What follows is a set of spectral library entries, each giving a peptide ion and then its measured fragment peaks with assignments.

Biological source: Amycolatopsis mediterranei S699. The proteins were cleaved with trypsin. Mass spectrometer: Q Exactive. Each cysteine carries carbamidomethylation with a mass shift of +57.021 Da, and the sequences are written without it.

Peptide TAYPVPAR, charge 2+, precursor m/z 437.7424
70.0656(19) = imm(P),
72.0812(31) = imm(V),
74.0605(12) = a1,
84.0446(6),
84.0811(24),
86.0967(25),
110.0714(41),
120.0807(35),
129.1021(25),
136.0754(100) = imm(Y),
145.0968(24) = a2,
147.1128(6),
158.0926(4) = y1-NH3,
159.0761(5),
169.1333(11) = PV-CO internal,
173.0917(25) = b2,
175.1185(26) = y1,
187.0712(5),
195.0884(8),
197.1277(13) = PV internal,
219.1486(31),
233.1291(5),
247.1431(6),
270.1678(15) = y5²⁺,
312.1755(4),
326.1826(10) = y3-NH3,
343.2076(25) = y3,
351.7020(5) = y6²⁺,
395.1984(4),
429.1690(8),
442.2758(6) = y4,
539.3284(77) = y5,
573.2825(4),
611.2784(5),
629.2866(13),
632.3419(4),
633.3378(13),
702.3950(11) = y6,
737.3546(9),
746.4201(7)
How sure: confident

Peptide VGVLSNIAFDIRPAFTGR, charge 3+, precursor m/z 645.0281
143.1178(7),
157.0972(13) = b2,
171.1120(2),
175.1183(3) = y1,
178.0532(3),
185.1649(5),
200.1400(2),
201.1221(2),
202.0816(2),
211.1439(11),
256.1649(26) = b3,
270.1832(3) = GVL internal,
315.1658(7) = LSN internal,
341.2503(2),
459.2692(47) = y8²⁺,
517.2828(2),
590.8161(8),
625.8343(14) = y11²⁺,
626.3372(25),
639.3457(2) = p-NH3³⁺,
648.3399(11) = y6,
682.3699(8) = y12²⁺,
682.8804(13) = b13-H2O²⁺,
731.3870(2),
739.4044(11) = y13²⁺,
739.9006(27),
755.4145(2),
774.9075(5),
782.9174(27) = y14²⁺,
783.4162(100),
788.4108(3),
830.9441(6) = y15-NH3²⁺,
839.4608(13) = y15²⁺,
839.9581(66),
889.4982(9),
917.5078(10) = y17²⁺,
918.0047(30),
939.5263(2),
1162.6063(2) = y10-NH3,
1234.6357(2)
How sure: confident

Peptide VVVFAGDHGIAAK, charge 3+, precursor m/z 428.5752
110.0714(10) = imm(H),
120.0807(58) = imm(F),
129.1020(25) = y1-H2O,
130.0868(12) = y1-NH3,
136.0756(9),
143.1175(4),
147.1123(18) = y1,
171.1488(100) = a2,
175.1192(9),
185.1289(6) = IA internal,
185.1647(11),
191.1183(8) = FA-CO internal,
199.1437(42) = b2,
201.1229(4) = y2-NH3,
209.3981(4),
210.0256(8),
213.1599(6),
218.1499(6) = y2,
219.1125(6) = FA internal,
219.1486(39) = VF-CO internal,
244.1651(8),
247.1426(15) = VF internal,
289.1881(7) = y3,
384.7039(10) = y8²⁺,
410.2941(9),
420.2210(23) = y9²⁺,
459.2921(10) = y5,
480.2235(4),
493.7531(25) = y10²⁺,
515.2791(6),
543.2932(4) = y11²⁺,
551.2531(11),
596.3500(16) = y6,
622.2917(10),
644.3951(4),
693.3289(8),
768.4000(23) = y8,
769.3880(13),
839.4352(38) = y9,
986.5135(12) = y10
How sure: confident

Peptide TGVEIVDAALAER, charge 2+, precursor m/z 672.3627
101.0708(11),
120.0805(4),
129.1018(9),
131.0812(6) = a2,
136.0754(21),
157.1328(9) = AL-CO internal,
159.0759(30) = b2,
159.1121(6),
173.1282(3),
175.1186(19) = y1,
178.0525(9),
185.1275(7) = AL internal,
197.1279(6),
201.1229(8) = VE-CO internal,
213.1225(10),
215.1385(15) = EI-CO internal,
229.1179(17) = VE internal,
230.1479(3) = a3,
240.1331(7) = b3-H2O,
243.1336(14) = EI internal,
258.1435(34) = b3,
286.1390(8) = GVE internal,
342.2008(8) = VEI internal,
359.1915(8) = a4,
369.1757(7) = b4-H2O,
375.1966(10) = y3,
387.1864(44) = b4,
472.2766(12) = a5,
482.2616(3) = b5-H2O,
488.2806(11) = y4,
500.2716(16) = b5,
559.3174(16) = y5,
630.3560(42) = y6,
745.3816(75) = y7,
844.4495(100) = y8,
925.4739(5),
957.5352(54) = y9,
1057.5513(6),
1068.5525(8),
1086.5754(43) = y10
How sure: confident